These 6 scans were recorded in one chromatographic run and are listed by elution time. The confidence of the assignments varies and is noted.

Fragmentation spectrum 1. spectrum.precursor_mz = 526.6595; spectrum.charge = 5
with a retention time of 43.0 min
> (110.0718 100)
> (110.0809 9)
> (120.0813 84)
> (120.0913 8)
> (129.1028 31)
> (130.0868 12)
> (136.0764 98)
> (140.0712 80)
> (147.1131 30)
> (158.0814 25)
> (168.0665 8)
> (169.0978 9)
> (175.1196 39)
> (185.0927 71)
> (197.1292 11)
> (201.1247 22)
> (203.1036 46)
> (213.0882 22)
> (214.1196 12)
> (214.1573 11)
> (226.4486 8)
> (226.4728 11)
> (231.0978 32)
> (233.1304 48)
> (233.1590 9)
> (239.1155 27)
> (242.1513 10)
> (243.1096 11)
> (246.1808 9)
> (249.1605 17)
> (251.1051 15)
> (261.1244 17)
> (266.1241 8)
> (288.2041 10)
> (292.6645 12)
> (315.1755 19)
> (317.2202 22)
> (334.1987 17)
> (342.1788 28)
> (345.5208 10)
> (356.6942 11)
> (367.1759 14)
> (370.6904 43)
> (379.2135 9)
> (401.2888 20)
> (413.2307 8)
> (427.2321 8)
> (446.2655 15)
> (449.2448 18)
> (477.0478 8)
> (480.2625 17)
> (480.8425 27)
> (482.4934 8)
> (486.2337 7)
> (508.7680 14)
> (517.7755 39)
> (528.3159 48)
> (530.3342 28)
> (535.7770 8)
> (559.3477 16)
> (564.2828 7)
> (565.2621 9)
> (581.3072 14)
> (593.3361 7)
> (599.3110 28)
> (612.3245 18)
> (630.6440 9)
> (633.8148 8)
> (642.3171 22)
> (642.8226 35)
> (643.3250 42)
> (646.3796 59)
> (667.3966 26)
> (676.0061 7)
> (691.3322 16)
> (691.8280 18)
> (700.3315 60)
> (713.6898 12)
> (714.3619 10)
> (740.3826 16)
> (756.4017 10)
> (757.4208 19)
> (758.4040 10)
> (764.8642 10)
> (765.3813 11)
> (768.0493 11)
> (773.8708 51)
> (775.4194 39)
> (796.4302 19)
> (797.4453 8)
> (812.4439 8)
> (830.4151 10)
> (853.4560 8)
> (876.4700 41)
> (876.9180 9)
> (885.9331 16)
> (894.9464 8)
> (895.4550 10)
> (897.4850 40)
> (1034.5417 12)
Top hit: ETPYLTHQIFN(deam)SYHTEHELLR, 98%
Modifications: deamidation on N11; Theoretical neutral mass: 2628.2609 Da; Intensity explained: 53%; Bond coverage: 18 of 20
Fragment ions:
* 110.0718 = imm(H)
* 120.0813 = imm(F)
* 136.0764 = imm(Y)
* 175.1196 = y1
* 203.1036 = a2
* 213.0882 = b2-H2O
* 214.1573 = int. QI-CO
* 231.0978 = b2
* 233.1304 = int. PY-CO
* 239.1155 = int. TH
* 242.1513 = int. QI
* 251.1051 = int. SY
* 261.1244 = int. PY
* 266.1241 = int. HQ
* 288.2041 = y2
* 334.1987 = y5++
* 345.5208 = y8+++
* 367.1759 = int. THQ
* 379.2135 = int. HQI
* 401.2888 = y3
* 449.2448 = y7++
* 508.7680 = y8-H2O++
* 517.7755 = y8++
* 530.3342 = y4
* 599.3110 = y9++
* 633.8148 = y10-H2O++
* 642.3171 = y15+++
* 642.8226 = y10++
* 643.3250 = y10++ M+1
* 667.3966 = y5
* 676.0061 = y16+++
* 691.3322 = y11-H2O++
* 691.8280 = y11-NH3++
* 700.3315 = y11++
* 713.6898 = y17+++
* 764.8642 = y12-H2O++
* 768.0493 = y18+++
* 773.8708 = y12++
* 796.4302 = y6
* 830.4151 = y13++
* 885.9331 = y14-NH3++
* 897.4850 = y7
* 1034.5417 = y8

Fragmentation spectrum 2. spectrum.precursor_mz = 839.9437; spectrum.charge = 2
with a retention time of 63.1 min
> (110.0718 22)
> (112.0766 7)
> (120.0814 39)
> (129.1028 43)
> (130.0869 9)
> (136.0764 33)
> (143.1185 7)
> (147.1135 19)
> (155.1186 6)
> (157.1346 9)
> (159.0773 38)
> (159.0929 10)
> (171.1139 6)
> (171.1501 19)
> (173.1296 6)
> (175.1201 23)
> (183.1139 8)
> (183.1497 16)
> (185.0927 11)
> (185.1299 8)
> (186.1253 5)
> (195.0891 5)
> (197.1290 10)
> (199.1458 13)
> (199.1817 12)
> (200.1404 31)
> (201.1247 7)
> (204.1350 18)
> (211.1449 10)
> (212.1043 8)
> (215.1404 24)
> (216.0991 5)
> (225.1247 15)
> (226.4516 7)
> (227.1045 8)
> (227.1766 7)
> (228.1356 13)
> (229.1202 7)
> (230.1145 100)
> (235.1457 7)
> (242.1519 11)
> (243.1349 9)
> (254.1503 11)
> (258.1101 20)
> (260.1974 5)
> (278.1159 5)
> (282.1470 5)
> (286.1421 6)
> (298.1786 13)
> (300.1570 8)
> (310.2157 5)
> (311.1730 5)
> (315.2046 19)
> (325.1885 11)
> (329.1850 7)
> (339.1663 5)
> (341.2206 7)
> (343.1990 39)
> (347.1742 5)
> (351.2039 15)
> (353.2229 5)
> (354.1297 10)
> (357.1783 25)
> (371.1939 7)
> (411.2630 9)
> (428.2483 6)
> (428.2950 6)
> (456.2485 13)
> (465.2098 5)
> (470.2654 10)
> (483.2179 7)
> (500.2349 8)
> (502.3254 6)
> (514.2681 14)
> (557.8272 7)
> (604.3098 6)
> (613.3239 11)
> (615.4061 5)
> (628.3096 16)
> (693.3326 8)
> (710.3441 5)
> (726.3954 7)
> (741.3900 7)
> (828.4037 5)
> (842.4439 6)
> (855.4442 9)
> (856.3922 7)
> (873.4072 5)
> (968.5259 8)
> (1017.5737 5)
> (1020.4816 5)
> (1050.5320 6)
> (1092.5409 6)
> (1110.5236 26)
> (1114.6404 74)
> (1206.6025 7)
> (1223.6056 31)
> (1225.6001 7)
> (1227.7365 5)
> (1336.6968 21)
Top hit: TGALLLD(-h2o)GNTLNYFGK, 75%; or TGALLLDGNT(-h2o)LNYFGK, 10%; or anything else, 15%
Same sequence; the site is what is uncertain.
Fragment ions, assuming the first:
* 120.0814 = imm(F)
* 129.1028 = y1-H2O
* 130.0869 = y1-NH3
* 136.0764 = imm(Y)
* 147.1135 = y1
* 159.0773 = b2
* 186.1253 = y2-H2O
* 204.1350 = y2
* 212.1043 = b3-H2O
* 230.1145 = b3
* 242.1519 = int. GAL
* 311.1730 = int. NTL-H2O
* 315.2046 = a4
* 325.1885 = b4-H2O
* 329.1850 = int. NTL
* 343.1990 = b4
* 351.2039 = y3
* 514.2681 = y4
* 628.3096 = y5
* 741.3900 = y6
* 842.4439 = y7
* 1110.5236 = y10
* 1223.6056 = y11
* 1336.6968 = y12

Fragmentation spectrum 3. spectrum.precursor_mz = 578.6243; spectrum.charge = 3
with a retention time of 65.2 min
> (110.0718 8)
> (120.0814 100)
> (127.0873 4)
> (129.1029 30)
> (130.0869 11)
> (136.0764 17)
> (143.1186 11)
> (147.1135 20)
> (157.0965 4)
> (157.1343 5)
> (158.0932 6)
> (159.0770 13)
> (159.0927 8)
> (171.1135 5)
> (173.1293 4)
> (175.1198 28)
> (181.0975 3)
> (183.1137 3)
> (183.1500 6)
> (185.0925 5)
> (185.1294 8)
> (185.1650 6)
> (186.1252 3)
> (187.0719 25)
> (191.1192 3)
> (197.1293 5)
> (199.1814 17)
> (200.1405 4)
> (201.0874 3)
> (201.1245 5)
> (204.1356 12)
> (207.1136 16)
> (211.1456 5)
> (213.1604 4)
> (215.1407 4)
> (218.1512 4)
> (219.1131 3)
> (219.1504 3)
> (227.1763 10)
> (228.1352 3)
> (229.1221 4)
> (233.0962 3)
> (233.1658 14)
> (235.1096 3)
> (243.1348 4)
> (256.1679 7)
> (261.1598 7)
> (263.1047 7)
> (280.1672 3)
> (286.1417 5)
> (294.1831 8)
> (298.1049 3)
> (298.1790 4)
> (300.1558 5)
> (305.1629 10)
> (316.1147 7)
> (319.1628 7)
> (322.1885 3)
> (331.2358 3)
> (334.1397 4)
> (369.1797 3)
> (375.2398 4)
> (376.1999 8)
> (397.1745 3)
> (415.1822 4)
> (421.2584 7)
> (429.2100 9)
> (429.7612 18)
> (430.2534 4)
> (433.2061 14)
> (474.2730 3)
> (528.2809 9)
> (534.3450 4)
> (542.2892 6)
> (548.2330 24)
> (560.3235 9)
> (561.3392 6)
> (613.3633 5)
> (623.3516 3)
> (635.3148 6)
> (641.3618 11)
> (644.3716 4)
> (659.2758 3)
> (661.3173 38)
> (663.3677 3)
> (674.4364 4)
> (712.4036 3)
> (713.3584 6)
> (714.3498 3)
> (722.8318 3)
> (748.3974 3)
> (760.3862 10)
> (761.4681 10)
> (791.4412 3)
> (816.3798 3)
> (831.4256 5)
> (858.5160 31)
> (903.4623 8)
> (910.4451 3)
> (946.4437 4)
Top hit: ILEGEVFDAVLDNN(deam)GK, 99%
Modifications: deamidation on N14; Theoretical neutral mass: 1732.8519 Da; Intensity explained: 40%; Bond coverage: 11 of 15
Fragment ions:
* 120.0814 = imm(F)
* 129.1029 = y1-H2O
* 130.0869 = y1-NH3
* 147.1135 = y1
* 186.1252 = y2-H2O
* 199.1814 = a2
* 204.1356 = y2
* 227.1763 = b2
* 286.1417 = int. GEV
* 298.1049 = int. EGE-H2O
* 300.1558 = int. LEG
* 316.1147 = int. EGE
* 319.1628 = y3
* 334.1397 = int. FDA
* 415.1822 = int. EGEV
* 433.2061 = y4
* 542.2892 = b5
* 548.2330 = y5
* 661.3173 = y6
* 760.3862 = y7
* 831.4256 = y8
* 946.4437 = y9

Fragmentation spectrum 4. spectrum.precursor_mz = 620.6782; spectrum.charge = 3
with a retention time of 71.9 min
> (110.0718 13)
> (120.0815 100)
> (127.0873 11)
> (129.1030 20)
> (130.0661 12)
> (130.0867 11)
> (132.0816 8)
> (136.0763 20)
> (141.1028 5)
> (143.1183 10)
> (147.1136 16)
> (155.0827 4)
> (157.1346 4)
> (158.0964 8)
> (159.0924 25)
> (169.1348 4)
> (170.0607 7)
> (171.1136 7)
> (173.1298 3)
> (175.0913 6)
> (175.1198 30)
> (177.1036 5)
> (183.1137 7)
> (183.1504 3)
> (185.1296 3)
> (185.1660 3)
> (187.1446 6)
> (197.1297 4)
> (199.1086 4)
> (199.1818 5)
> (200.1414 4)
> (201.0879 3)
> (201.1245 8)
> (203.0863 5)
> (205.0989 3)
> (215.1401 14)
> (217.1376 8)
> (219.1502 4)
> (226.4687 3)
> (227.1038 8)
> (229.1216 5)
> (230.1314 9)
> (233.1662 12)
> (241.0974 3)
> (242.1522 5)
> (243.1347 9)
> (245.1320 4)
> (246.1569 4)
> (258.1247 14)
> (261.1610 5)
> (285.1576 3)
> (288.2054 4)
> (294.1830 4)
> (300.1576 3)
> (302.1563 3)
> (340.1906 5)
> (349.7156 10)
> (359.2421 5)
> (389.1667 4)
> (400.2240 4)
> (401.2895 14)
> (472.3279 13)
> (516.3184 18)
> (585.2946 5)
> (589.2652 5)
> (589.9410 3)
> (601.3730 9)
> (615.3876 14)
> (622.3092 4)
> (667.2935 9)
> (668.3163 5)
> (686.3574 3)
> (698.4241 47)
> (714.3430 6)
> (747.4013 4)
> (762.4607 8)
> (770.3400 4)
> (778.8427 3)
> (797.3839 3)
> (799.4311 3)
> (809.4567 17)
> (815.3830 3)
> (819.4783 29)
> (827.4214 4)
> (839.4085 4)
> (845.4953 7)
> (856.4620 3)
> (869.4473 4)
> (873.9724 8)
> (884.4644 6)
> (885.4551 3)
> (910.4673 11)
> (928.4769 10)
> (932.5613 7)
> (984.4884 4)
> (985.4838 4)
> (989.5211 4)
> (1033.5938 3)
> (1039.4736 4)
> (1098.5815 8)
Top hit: no reliable match

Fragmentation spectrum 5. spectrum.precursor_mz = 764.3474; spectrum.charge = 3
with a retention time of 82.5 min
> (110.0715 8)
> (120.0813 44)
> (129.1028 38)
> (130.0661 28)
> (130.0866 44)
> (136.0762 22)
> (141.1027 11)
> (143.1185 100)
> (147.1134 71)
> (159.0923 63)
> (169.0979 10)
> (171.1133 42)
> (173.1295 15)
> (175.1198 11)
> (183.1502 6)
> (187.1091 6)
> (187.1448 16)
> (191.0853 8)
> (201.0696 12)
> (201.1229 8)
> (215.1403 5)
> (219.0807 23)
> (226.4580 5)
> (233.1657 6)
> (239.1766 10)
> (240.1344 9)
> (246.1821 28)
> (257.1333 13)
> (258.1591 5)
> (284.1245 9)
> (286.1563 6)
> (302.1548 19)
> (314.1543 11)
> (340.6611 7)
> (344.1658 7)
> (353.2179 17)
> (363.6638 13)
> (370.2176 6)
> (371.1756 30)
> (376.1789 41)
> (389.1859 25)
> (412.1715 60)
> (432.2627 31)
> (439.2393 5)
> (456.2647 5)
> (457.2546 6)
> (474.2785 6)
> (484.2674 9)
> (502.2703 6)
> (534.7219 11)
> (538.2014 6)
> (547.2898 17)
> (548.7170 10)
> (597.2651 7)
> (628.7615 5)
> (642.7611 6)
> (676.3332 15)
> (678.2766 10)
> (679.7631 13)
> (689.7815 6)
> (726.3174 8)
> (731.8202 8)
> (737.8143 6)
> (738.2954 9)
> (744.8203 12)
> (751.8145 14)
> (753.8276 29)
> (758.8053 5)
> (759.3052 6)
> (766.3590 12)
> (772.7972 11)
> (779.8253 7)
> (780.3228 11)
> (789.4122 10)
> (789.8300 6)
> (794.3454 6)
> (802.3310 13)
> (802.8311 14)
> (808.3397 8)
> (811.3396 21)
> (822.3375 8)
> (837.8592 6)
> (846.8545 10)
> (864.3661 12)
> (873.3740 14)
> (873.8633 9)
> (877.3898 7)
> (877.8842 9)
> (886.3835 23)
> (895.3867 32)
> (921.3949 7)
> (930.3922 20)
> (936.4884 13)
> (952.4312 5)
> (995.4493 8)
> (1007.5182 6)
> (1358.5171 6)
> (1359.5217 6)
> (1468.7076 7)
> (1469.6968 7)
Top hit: GLMSLPADGSESTAFIEDWVK with a potassium ion in place of a proton (+37.956 Da); the site is not settled, 90%
Fragment ions:
* 120.0813 = imm(F)
* 129.1028 = y1-H2O
* 130.0866 = y1-NH3
* 141.1027 = int. PA-CO
* 143.1185 = a2
* 147.1134 = y1
* 159.0923 = imm(W)
* 169.0979 = int. PA
* 171.1133 = b2
* 173.1295 = int. SL-CO
* 191.0853 = int. MS-CO
* 201.0696 = int. MS-H2O
* 201.1229 = int. SL
* 219.0807 = int. MS
* 246.1821 = y2
* 258.1591 = int. WV-CO
* 286.1563 = int. WV
* 302.1548 = b3
* 371.1756 = b4-H2O
* 389.1859 = b4
* 432.2627 = y3
* 474.2785 = a5
* 502.2703 = b5
* 547.2898 = y4
* 676.3332 = y5
* 789.4122 = y6
* 802.3310 = y14-H2O++
* 802.8311 = y14-NH3++
* 811.3396 = y14++
* 837.8592 = y15-H2O++
* 846.8545 = y15++
* 886.3835 = y16-H2O++
* 895.3867 = y16++
* 936.4884 = y7
* 995.4493 = y18++
* 1007.5182 = y8
* 1468.7076 = y13

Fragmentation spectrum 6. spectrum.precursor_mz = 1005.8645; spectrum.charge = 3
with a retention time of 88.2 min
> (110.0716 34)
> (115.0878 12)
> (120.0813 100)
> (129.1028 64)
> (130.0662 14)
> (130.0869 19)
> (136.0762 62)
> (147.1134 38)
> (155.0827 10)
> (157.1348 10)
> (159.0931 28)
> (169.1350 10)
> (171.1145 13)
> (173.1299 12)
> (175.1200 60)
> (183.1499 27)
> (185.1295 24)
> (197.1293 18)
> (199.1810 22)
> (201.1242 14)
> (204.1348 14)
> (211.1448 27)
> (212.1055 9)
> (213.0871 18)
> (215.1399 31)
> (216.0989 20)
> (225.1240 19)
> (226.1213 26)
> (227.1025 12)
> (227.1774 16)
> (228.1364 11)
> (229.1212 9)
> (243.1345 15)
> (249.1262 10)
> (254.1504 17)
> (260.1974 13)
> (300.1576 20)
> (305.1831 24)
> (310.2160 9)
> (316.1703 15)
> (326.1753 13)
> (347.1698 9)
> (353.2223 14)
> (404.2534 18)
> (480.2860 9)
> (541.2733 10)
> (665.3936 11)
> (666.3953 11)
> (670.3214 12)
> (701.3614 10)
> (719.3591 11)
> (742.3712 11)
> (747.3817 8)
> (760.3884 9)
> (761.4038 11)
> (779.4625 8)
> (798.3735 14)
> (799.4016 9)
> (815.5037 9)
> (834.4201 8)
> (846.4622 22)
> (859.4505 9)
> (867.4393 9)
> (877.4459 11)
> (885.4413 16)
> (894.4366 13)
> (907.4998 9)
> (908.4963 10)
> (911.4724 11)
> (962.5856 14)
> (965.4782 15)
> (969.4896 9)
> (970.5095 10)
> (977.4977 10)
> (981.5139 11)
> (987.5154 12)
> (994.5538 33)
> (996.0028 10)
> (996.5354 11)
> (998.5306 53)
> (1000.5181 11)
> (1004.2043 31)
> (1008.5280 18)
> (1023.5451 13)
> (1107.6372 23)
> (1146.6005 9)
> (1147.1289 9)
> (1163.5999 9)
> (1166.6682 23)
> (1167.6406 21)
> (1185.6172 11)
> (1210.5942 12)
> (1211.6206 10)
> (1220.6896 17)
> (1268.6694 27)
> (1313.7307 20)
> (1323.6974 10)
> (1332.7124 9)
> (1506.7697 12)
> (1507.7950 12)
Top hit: KYETLSYLPDLSQEQLLSE(me)VEYLLK, 80%; or anything else, 20%
Fragment ions:
* 129.1028 = y1-H2O
* 130.0869 = y1-NH3
* 136.0762 = imm(Y)
* 147.1134 = y1
* 260.1974 = y2
* 665.3936 = y5
* 834.4201 = b14++
* 867.4393 = b7-H2O
* 885.4413 = b7
* 907.4998 = y7
* 908.4963 = y7 M+1
* 981.5139 = b8-NH3
* 994.5538 = y8
* 998.5306 = b8
* 1000.5181 = y17-H2O++
* 1107.6372 = y9
* 1210.5942 = b10
* 1323.6974 = b11

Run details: The enzyme used for digestion was trypsin. Fragmentation was carried out by HCD.